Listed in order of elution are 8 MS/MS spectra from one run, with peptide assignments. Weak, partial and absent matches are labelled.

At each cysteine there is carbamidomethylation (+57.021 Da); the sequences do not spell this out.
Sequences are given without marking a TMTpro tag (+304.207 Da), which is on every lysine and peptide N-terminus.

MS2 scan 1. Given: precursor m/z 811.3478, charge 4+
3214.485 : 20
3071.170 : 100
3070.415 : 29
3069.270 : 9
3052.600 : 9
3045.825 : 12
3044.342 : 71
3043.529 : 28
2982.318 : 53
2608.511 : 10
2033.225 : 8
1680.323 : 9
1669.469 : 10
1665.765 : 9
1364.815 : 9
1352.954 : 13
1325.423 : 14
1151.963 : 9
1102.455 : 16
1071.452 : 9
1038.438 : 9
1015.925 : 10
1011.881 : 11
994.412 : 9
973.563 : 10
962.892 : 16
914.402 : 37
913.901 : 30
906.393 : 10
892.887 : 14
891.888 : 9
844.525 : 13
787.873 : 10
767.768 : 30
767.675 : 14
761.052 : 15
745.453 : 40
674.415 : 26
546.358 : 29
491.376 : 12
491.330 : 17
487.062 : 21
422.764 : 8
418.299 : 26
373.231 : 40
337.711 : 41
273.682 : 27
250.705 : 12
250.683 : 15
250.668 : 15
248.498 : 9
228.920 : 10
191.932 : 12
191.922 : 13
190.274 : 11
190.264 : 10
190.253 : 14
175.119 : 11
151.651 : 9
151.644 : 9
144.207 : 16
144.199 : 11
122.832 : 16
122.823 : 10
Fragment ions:
y1 175.119
y16^2 1011.881
b1 418.299
b2 546.358
b3 674.415
b4 745.453
b5 844.525
b6 973.563
y16-98^2 962.892
Best match: IQQAVESCPEEEGGRTS[Phospho]ES[Phospho]DEERR
Match confidence: tentative
Other possibilities: IQQAVESCPEEEGGRT[Phospho]SES[Phospho]DEERR (speculative); IQQAVESCPEEEGGRT[Phospho]S[Phospho]ESDEERR (speculative)
Same sequence; the site is what is uncertain.

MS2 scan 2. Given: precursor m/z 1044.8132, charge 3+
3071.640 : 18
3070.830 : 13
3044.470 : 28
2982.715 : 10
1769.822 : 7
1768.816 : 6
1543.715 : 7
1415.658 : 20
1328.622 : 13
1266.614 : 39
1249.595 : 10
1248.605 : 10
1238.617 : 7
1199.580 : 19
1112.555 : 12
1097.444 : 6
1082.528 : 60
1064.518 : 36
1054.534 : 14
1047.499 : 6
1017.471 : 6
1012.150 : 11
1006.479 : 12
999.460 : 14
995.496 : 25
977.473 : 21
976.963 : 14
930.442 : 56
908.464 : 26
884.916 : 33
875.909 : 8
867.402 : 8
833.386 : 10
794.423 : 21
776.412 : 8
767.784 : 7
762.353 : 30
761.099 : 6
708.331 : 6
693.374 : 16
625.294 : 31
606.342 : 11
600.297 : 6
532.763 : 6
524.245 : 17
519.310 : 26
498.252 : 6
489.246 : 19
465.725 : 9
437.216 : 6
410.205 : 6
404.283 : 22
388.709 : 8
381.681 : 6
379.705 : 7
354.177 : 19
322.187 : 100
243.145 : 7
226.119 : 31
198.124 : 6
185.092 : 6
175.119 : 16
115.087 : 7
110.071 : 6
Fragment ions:
y1 175.119
y2 322.187
y3 437.216
y4 524.245
y5 625.294
y6 762.353
y6^2 381.681
y7 833.386
y8 930.442
y8^2 465.725
y9 1097.444
b1 404.283
b2 519.310
b3 606.342
b4 693.374
b5 794.423
b6 908.464
b7 995.496
b8 1082.528
b10 1266.614
y9-98 999.460
y10-98 1112.555
y11-98 1199.580
y11-98^2 600.297
y12-98 1328.622
y13-98 1415.658
y13-98^2 708.331
y14-98 1543.715
y16-98 1768.816
y16-98^2 884.916
y18-98^2 976.963
b5-18 776.412
b8-18 1064.518
b10-18 1248.605
b10-17 1249.595
a8 1054.534
a10 1238.617
prec-98^3 1012.150
internal-SP 185.092
internal-PQ-28 198.124
internal-PQ 226.119
internal-PQQ 354.177
internal-PSPQ 410.205
Imm-H 110.071
y18-98^2 iso1 977.473
y16-98 iso1 1769.822
Best match: VDSSTNSSPSPQQSESLS[Phospho]PAHTSDFR
Match confidence: firm

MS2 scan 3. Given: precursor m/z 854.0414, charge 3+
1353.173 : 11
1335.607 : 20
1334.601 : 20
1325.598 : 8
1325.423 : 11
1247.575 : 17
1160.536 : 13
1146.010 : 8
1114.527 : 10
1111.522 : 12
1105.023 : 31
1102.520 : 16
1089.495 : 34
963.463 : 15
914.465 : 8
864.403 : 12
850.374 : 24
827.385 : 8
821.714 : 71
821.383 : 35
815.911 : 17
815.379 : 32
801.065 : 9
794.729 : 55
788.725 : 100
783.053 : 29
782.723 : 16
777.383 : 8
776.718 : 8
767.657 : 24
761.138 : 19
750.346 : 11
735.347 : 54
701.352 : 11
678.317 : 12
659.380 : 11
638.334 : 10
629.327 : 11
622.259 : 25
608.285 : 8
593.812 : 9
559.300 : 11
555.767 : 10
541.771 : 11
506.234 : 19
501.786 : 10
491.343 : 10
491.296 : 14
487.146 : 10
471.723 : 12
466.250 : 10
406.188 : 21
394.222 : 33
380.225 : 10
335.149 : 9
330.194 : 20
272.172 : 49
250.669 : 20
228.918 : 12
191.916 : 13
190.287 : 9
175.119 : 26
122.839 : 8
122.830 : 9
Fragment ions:
y1 175.119
y2 335.149
y3 406.188
y5 622.259
y6 735.347
y7 850.374
y8 963.463
b5^2 471.723
b8^2 608.285
y10-98 1089.495
y11-98 1160.536
y12-98 1247.575
y13-98 1334.601
b3-98 659.380
b3-98^2 330.194
b4-98^2 394.222
b6-98^2 466.250
b6-18^2 506.234
b7-17 1111.522
b7-18^2 555.767
b8-98^2 559.300
b10-98^2 638.334
b10-18^2 678.317
b12-98^2 750.346
b14-98^2 864.403
prec-98^3 821.383
prec-98^3 iso1 821.714
y13-98 iso1 1335.607
Best match: RES[Phospho]QGSVSSAGS[Phospho]LDLSEACR
Match confidence: firm

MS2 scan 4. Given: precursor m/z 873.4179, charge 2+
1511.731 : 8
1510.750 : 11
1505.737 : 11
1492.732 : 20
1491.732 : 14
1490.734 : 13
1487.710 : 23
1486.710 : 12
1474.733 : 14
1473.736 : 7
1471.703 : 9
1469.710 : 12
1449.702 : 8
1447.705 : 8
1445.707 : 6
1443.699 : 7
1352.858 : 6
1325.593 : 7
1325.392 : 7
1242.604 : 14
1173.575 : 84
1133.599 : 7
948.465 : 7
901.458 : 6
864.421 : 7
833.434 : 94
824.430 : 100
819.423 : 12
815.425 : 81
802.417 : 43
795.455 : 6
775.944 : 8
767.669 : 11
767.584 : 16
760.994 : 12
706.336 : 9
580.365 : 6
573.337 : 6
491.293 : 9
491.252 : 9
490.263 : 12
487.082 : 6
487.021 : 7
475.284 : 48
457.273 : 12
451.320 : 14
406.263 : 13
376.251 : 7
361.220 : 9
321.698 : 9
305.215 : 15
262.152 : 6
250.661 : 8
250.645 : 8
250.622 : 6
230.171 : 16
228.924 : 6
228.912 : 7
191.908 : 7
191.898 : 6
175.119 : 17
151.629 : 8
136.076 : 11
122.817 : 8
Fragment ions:
y1 175.119
y2 262.152
y3 361.220
y4 490.263
y6 706.336
y7 819.423
y8 948.465
y10 1173.575
b1 406.263
y11-98 1242.604
b2-98 475.284
b11-98 1473.736
prec-98^2 824.430
prec-18^2 864.421
whole tag 305.215
Best match: TS[Phospho]PQELSEEVSR
Match confidence: firm

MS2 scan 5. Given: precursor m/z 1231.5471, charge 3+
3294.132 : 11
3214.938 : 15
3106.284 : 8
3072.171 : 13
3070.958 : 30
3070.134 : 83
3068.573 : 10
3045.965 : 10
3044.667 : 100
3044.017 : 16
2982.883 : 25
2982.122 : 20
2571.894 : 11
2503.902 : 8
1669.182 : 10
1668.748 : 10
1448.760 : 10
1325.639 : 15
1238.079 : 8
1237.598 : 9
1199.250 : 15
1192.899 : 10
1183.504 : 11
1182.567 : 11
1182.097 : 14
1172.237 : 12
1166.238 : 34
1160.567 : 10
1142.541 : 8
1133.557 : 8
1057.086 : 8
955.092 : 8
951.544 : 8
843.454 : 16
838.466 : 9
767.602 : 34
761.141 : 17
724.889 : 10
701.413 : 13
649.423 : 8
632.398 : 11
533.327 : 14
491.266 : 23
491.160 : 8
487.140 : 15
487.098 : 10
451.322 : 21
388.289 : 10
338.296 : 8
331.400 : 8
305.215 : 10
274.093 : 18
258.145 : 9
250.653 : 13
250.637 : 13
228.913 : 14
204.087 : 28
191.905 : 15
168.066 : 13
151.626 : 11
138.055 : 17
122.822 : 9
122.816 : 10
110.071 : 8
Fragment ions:
y1 451.322
y5 838.466
y6 951.544
y11 1448.760
y11^2 724.889
y21^2 1238.079
b2 533.327
b3 632.398
b4-98 701.413
Imm-H 110.071
whole tag 305.215
Best match: LDVS[Phospho]HS[Phospho]DTEESVTDHAGPPSSELQGSDK
Match confidence: tentative
Other possibilities: LDVS[Phospho]HSDTEES[Phospho]VTDHAGPPSSELQGSDK (speculative); LDVS[Phospho]HSDT[Phospho]EESVTDHAGPPSSELQGSDK (speculative)
Same sequence; the site is what is uncertain.

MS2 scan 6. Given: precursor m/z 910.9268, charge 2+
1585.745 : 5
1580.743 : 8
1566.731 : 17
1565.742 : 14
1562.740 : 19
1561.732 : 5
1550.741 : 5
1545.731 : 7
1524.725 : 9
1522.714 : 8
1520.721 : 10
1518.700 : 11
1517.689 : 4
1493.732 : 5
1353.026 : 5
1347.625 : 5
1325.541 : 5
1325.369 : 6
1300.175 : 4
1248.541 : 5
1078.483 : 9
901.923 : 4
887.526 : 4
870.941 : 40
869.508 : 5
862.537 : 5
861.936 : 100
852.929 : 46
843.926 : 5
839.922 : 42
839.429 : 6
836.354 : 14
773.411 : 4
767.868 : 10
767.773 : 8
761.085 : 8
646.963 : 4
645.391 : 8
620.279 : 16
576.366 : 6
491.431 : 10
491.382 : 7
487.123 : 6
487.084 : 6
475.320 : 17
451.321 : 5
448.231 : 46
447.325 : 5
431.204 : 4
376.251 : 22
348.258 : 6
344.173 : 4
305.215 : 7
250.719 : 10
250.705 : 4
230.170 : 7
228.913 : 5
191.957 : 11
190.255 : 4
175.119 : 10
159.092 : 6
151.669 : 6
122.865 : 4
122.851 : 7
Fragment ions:
y1 175.119
y3 448.231
y5 620.279
y7 836.354
y9 1078.483
b1 376.251
b2 475.320
b3 576.366
y2-17 344.173
y3-17 431.204
y11-98 1248.541
y12-98 1347.625
b4-98 645.391
a1 348.258
a2 447.325
prec-98^2 861.936
prec-18^2 901.923
Imm-W 159.092
whole tag 305.215
Best match: AVTS[Phospho]LESEGDSWR
Match confidence: firm

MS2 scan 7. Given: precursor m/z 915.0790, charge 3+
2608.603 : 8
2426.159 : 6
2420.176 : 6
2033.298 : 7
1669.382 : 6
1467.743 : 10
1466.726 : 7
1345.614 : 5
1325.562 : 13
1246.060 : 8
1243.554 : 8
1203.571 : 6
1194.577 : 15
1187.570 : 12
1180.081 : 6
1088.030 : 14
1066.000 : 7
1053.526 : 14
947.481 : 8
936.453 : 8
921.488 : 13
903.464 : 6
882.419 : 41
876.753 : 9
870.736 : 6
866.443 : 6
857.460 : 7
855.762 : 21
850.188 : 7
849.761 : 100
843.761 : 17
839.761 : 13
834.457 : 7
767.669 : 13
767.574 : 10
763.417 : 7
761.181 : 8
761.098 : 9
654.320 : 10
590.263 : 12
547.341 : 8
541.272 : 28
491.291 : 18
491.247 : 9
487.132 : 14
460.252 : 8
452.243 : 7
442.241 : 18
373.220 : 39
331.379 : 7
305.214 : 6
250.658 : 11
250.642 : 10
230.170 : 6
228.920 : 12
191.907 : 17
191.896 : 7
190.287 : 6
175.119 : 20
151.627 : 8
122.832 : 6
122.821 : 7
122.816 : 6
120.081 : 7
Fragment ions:
y1 175.119
y3 373.220
y10^2 590.263
b2 547.341
b4 763.417
b5 834.457
b6 921.488
y4-98 442.241
y6-98 654.320
y10-98^2 541.272
b11-98 1466.726
b15-98^2 947.481
b17-98^2 1053.526
prec-98^3 882.419
Imm-F 120.081
whole tag 305.214
Best match: LEESASFESLS[Phospho]PSSRPDS[Phospho]PTR
Match confidence: fair
Other possibilities: LEESASFES[Phospho]LSPSSRPDS[Phospho]PTR (speculative)
Same sequence; the site is what is uncertain.

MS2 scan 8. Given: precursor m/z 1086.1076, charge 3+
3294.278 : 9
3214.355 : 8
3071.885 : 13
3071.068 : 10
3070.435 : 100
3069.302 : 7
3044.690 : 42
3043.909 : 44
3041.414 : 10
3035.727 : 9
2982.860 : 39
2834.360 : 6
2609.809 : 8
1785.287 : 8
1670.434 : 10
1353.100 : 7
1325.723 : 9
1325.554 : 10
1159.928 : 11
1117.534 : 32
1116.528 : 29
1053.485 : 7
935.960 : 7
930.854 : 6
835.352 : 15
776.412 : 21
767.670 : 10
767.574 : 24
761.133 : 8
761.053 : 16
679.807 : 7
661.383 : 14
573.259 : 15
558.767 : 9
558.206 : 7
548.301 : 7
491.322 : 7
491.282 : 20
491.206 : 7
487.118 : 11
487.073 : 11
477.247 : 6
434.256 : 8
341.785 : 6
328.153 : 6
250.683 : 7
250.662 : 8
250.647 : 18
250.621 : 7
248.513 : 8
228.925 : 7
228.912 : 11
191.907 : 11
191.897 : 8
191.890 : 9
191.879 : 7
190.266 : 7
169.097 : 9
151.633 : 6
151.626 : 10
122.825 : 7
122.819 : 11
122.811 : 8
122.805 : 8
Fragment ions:
y4 573.259
y6 835.352
y9 1116.528
y9^2 558.767
b1 434.256
b2 491.282
b3 548.301
b4 661.383
b5 776.412
y9 iso1 1117.534
Best match: EGGIDVS[Phospho]DS[Phospho]DDEDDNLPAIFDTCHR
Match confidence: good

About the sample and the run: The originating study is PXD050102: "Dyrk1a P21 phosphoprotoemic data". Source organism: Mus musculus. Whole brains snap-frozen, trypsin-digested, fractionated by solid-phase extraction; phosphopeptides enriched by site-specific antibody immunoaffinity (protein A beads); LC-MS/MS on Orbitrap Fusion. Experimental condition: material: whole brain; time: postnatal day 21; extract: phosphopeptide immunoaffinity enrichment. The peptides result from digestion with trypsin. The mass spectrometer used was Orbitrap Fusion, with HCD as the fragmentation method.